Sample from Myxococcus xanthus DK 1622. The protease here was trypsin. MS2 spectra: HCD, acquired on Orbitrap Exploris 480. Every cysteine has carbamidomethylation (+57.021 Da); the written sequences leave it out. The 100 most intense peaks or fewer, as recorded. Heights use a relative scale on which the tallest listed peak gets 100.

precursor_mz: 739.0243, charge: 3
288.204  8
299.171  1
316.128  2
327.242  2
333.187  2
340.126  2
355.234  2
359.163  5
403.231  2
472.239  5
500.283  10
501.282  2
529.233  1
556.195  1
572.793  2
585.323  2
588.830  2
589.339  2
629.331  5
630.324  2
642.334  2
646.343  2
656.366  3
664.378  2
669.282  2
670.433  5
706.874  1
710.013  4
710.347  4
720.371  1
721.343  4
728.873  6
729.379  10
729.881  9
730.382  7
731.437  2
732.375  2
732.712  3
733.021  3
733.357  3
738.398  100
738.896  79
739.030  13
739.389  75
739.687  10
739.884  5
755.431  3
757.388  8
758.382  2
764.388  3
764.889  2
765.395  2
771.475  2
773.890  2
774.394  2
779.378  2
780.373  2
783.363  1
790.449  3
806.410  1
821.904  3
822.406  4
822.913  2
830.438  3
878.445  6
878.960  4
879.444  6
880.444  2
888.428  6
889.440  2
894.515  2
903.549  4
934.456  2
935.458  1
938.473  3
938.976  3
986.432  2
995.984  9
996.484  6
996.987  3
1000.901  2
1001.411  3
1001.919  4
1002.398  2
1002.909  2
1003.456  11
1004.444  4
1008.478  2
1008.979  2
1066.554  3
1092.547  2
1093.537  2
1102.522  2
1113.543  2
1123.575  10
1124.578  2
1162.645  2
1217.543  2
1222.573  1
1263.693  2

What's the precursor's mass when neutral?
It is 2214.051 Da, since (m/z − 1.00728) × 3 gives that value.

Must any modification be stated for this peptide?
None.

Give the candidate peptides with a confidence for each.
{"TEQIIAVDGADVDMQEPDLR": 0.99}

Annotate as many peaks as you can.
ion	m/z
p^3	739.030
y8	1003.456
y4	500.283
y6	757.388
y2	288.204
y7	888.428
y5	629.331
b3	359.163
b4	472.239
p-18^3	733.021
b6	656.366
p-18^3 13C	733.357
b7	755.431
b5	585.323
y10	1217.543
y3	403.231
y4 13C	501.282
y9	1102.522
b11	1113.543
y8-17	986.432
QII internal	355.234

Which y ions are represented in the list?
y2, y3, y4, y5, y6, y7, y8, y9 and y10.